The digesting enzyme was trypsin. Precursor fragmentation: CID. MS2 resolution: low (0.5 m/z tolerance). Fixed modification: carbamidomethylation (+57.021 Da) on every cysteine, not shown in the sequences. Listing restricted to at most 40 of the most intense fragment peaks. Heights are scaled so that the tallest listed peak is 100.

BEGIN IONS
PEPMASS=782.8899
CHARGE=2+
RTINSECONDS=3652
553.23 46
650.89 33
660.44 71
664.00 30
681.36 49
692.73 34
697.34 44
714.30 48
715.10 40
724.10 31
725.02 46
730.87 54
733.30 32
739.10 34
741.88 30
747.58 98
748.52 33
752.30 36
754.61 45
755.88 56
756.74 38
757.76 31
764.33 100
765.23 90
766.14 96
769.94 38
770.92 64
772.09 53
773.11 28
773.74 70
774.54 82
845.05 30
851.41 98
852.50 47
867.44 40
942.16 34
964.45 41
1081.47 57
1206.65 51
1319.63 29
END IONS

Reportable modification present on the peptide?
None to report.

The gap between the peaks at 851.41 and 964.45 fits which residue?
The step is 113.04; leucine or isoleucine (L/I) has residue mass 113.08 and matches it.

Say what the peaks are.
851.41 y7; 660.44 y11++; 773.74 precursor-H2O++; 1206.65 y10; 681.36 y5; 714.30 b6; 852.50 y7 iso1; 553.23 y4; 964.45 y8; 1319.63 y11

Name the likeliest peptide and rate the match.
NMLNQLGLQNYEK (99%)